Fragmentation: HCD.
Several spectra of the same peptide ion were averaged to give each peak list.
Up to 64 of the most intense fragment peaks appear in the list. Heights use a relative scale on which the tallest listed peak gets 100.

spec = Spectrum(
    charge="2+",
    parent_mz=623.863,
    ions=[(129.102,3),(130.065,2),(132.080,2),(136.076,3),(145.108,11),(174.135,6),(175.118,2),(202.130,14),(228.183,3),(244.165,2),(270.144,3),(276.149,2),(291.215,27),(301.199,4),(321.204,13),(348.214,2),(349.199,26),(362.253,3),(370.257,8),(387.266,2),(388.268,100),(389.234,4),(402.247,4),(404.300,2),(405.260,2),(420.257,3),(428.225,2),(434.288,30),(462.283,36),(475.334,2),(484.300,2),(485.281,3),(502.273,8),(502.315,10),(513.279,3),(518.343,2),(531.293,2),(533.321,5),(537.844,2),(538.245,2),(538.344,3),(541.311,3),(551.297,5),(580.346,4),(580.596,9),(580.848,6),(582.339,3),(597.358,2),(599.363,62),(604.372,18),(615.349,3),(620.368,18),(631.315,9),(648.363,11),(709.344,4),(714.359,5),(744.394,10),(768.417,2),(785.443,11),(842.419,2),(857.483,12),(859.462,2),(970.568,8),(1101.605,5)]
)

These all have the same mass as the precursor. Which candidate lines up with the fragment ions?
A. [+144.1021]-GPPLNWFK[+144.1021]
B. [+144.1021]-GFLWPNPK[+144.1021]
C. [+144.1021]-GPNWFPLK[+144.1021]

Choice B, [+144.1021]-GFLWPNPK[+144.1021].

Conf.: secure, 99%
Ion assignments: 145.108 whole tag; 174.135 a1; 202.130 b1; 291.215 y1; 321.204 a2; 349.199 b2; 370.257 y2-H2O; 388.268 y2; 434.288 a3; 462.283 b3; 484.300 y3-H2O; 485.281 y3-NH3; 502.315 y3; 582.339 y4-NH3; 599.363 y4; 615.349 precursor-NH3²⁺; 620.368 a4; 648.363 b4; 768.417 y5-NH3; 785.443 y5; 859.462 b6